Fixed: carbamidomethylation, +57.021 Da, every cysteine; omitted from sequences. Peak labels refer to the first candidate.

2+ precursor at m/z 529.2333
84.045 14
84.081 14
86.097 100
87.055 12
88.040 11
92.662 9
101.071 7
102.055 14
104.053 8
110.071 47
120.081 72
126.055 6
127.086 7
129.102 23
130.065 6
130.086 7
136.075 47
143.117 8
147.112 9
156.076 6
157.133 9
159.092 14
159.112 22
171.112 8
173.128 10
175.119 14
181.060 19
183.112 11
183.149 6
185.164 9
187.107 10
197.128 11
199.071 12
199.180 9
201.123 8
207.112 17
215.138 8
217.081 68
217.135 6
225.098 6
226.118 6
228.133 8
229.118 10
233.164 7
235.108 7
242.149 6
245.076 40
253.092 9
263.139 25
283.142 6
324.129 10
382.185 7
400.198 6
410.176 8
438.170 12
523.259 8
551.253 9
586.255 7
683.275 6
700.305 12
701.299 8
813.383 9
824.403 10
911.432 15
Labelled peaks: immonium L/I = 86.097 | immonium F = 120.081 | a2 = 217.081 | immonium H = 110.071 | b2 = 245.076 | y2 = 263.139 | immonium E = 102.055 | immonium E-H2O = 84.045 | immonium N = 87.055 | NADH internal = 438.170 | y6 = 700.305 | a1 = 88.040 | ADH internal = 324.129 | DH internal = 253.092 | y7 = 813.383 | LN internal = 228.133 | y5 = 586.255 | y3-H2O = 382.185 | DH-CO internal = 225.098 | y3 = 400.198 | y6-NH3 = 683.275
Plausible peptides:
1. DELNADHPF (75%)

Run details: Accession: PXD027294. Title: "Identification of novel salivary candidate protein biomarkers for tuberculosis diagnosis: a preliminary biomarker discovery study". Taxonomy: Homo sapiens. The sample: material: saliva. The protease used was trypsin. Measured on Q Exactive (HCD).